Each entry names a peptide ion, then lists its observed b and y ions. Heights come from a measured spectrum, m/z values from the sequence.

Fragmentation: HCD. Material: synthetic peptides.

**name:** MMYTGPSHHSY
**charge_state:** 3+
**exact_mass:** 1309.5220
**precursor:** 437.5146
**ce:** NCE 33
#m/z;intensità;assegnazione
182.081;478;y1
263.088;248;b2
269.113;331;y2
364.162;420;y6++
392.672;531;y7++
406.172;640;y3
443.196;373;y8++
524.728;162;y9++
543.231;279;y4
590.248;57;y10++
630.263;313;y5
727.316;473;y6
784.337;1000;y7
885.385;865;y8
1048.448;130;y9

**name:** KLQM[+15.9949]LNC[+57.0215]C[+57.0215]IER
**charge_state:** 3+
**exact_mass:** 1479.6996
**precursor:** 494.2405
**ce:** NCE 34
#m/z;intensità;assegnazione
175.119;764;y1
185.626;15;b3++
209.126;33;y3++
242.186;126;b2
259.144;102;b4++
289.142;35;y4++
304.162;681;y2
369.157;155;y5++
370.245;359;b3
372.707;45;b6++
417.246;1000;y3
426.179;15;y6++
452.723;88;b7++
517.280;375;b4
577.276;647;y4
630.364;224;b5
737.307;521;y5
744.407;105;b6
851.350;186;y6
904.438;46;b7
964.434;18;y7

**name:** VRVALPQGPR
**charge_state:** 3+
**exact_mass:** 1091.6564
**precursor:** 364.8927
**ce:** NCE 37
#m/z;intensità;assegnazione
136.589;16;y2++
165.100;7;y3++
175.119;326;y1
178.126;10;b3++
213.645;11;b4++
256.177;371;b2
272.172;99;y2
277.656;91;y5++
329.193;610;y3
355.245;268;b3
426.282;1000;b4
457.252;495;y4
539.366;597;b5
554.305;432;y5
667.389;4;y6

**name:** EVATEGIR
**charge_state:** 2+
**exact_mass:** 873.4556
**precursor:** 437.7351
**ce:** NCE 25
#m/z;intensità;assegnazione
175.119;205;y1
229.118;172;b2
288.161;115;y5++
288.203;42;y2
300.155;24;b3
323.680;164;y6++
345.224;507;y3
474.267;517;y4
575.315;483;y5
646.352;1000;y6
745.420;38;y7